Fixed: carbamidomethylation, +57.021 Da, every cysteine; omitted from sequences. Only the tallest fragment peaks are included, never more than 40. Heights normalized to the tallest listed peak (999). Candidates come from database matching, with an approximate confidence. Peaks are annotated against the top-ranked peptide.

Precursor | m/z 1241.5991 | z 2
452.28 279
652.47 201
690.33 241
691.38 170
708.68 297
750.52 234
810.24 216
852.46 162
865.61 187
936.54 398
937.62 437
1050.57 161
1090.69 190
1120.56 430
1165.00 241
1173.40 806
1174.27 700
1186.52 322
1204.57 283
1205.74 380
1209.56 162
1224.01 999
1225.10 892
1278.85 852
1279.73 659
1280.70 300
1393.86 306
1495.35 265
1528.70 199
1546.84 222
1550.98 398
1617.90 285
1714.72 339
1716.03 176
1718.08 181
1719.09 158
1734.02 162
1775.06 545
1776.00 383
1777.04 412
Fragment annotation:
452.28	y4
750.52	y7 +VAQ
865.61	y8 +D
936.54	y9 +A
1120.56	y11 +AI
1278.85	y13 +SA
1393.86	y14 +D
1718.08	y18
1775.06	y19 +G
1173.40	y25(2+)
1204.57	b13
1546.84	b17
1617.90	b18 +A
690.33	b7-18
1528.70	b17-18
708.68	b7 or b16-18(2+)
1279.73	y13 M+1
1719.09	y18 M+1
1776.00	y19 M+1
Suggested sequence: HPDGTAEGPAGVDSAAIADVAQFSAK (high, 90%)
Chemical formula: C106H164N30O39
Explained intensity: 49%
Cleavages seen: 10 of 25
Protein: REH2-associated factor 1 (H2F1, Q585P3)
Measured neutral mass: 2481.184 Da

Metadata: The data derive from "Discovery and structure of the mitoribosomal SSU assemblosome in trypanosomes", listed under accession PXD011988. Sample species: Trypanosoma brucei brucei TREU927. Sample conditions: strain: TREU927; material: affinity-purified mitoribosomal small subunit assembly intermediate. Proteolytic enzyme: trypsin. The instrument in this experiment was LTQ Orbitrap Elite. Expect fragment mass errors of up to 0.5 m/z.